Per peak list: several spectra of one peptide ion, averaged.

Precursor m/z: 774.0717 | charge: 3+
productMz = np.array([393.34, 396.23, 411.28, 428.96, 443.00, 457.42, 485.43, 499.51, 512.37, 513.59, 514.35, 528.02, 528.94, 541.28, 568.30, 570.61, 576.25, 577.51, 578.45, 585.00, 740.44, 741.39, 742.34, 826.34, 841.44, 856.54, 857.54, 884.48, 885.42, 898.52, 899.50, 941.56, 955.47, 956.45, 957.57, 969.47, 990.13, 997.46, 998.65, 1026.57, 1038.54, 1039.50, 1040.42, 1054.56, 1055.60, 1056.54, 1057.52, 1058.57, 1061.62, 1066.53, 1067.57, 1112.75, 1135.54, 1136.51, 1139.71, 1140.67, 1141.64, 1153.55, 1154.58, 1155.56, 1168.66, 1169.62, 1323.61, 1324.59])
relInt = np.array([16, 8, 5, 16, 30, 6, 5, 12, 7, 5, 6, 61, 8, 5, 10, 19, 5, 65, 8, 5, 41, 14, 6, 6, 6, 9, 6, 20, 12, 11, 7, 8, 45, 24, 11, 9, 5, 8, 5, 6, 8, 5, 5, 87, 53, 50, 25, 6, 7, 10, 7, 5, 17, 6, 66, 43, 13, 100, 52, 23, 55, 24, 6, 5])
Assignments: y11 at 1153.55 | b10 at 1054.56 | y11(2+) at 577.51 | b10(2+) at 528.02 | b10 M+1 at 1055.60 | y11 M+1 at 1154.58 | y10 at 1056.54 | y9 at 955.47 | y6 or b15(2+) at 740.44 | b8(2+) at 443.00 | y10 M+1 at 1057.52 | y9 M+1 at 956.45 | b8 at 884.48 | y11-H2O at 1135.54 | b7(2+) at 393.34 | b9(2+) at 499.51 | b8 M+1 at 885.42 | y8 at 898.52 | y11-H2O(2+) at 568.30 | a8 at 856.54 | y10-H2O at 1038.54 | y8 M+1 at 899.50 | y20(2+) at 1061.62 | y4 at 512.37 | y7 at 841.44 | y13 at 1323.61 | b5 at 541.28 | y3 at 411.28 | y13 M+1 at 1324.59
Proposed peptide: PTADRPFVLGLPTGGTPMTTYK 0.99
Modifications: none
Matched intensity: 64%
Taxon: Escherichia coli

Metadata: The biological source of the sample is Escherichia coli. Fragmentation mode: HCD. Expect fragment mass errors of up to 0.5 m/z.